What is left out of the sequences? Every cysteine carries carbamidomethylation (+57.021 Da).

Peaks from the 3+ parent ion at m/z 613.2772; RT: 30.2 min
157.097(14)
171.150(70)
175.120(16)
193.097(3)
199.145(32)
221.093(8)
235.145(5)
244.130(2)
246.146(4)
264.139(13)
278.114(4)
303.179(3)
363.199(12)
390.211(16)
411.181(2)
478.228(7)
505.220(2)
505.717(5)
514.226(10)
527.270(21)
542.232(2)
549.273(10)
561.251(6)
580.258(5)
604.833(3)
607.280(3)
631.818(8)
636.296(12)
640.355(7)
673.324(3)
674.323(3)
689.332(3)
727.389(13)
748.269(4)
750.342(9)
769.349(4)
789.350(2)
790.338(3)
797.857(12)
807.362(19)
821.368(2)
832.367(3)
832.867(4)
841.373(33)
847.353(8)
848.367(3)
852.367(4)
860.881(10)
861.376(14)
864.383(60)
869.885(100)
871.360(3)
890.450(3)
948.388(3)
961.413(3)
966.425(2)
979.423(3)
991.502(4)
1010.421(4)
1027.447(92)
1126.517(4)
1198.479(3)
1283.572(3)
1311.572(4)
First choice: VGSGCDRDTYSLHSQR, probability 0.90
PTMs: only the fixed ones
Formula: C73H116N26O28S
Intensity explained: 44%
Backbone bonds with an ion: 14 of 15
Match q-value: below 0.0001
Order not fixed by the main ion series: R7-D8
Matched peaks:
157.097(14) "b_2"
171.150(70) "?"
175.120(16) "y_1"
193.097(3) "?"
199.145(32) "?"
221.093(8) "?"
235.145(5) "?"
244.130(2) "b_3"
246.146(4) "?"
264.139(13) "y_4²⁺"
278.114(4) "?"
303.179(3) "y_2"
363.199(12) "?"
390.211(16) "y_3"
411.181(2) "?"
478.228(7) "?"
505.220(2) "?"
505.717(5) "?"
514.226(10) "?"
527.270(21) "y_4"
542.232(2) "?"
549.273(10) "?"
561.251(6) "y_14³⁺"
580.258(5) "y_15³⁺"
604.833(3) "?"
607.280(3) "p-H2O³⁺"
631.818(8) "y_10²⁺"
636.296(12) "?"
640.355(7) "y_5"
673.324(3) "?"
674.323(3) "?"
689.332(3) "y_11²⁺"
727.389(13) "y_6"
748.269(4) "?"
750.342(9) "?"
769.349(4) "y_12²⁺"
789.350(2) "y_13-NH3²⁺"
790.338(3) "?"
797.857(12) "y_13²⁺"
807.362(19) "?"
821.368(2) "?"
832.367(3) "b_15²⁺"
832.867(4) "y_14-NH3²⁺"
841.373(33) "y_14²⁺"
847.353(8) "?"
848.367(3) "?"
852.367(4) "?"
860.881(10) "y_15-H2O²⁺"
861.376(14) "y_15-NH3²⁺"
864.383(60) "?"
869.885(100) "y_15²⁺"
871.360(3) "?"
890.450(3) "y_7"
948.388(3) "b_9"
961.413(3) "?"
966.425(2) "?"
979.423(3) "?"
991.502(4) "y_8"
1010.421(4) "?"
1027.447(92) "?"
1126.517(4) "?"
1198.479(3) "b_11"
1283.572(3) "a_12"
1311.572(4) "b_12"
Likely interfering peptide: VVYGGNSADSTR, charge 2, m/z 613.29; its peaks: b_2 199.15, y_3 363.20, y_4 478.23, y_6 636.30, y_7 750.34, y_8 807.36, y_9 864.38, y_10 1027.45, y_11 1126.52

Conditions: Organism of origin: Bombyx mori. Experimental condition: material: whole animal; time: pupa, day 3 post-pupation; stage: pupa. The proteins underwent trypsin digestion. Acquisition: HCD on Orbitrap Exploris 480.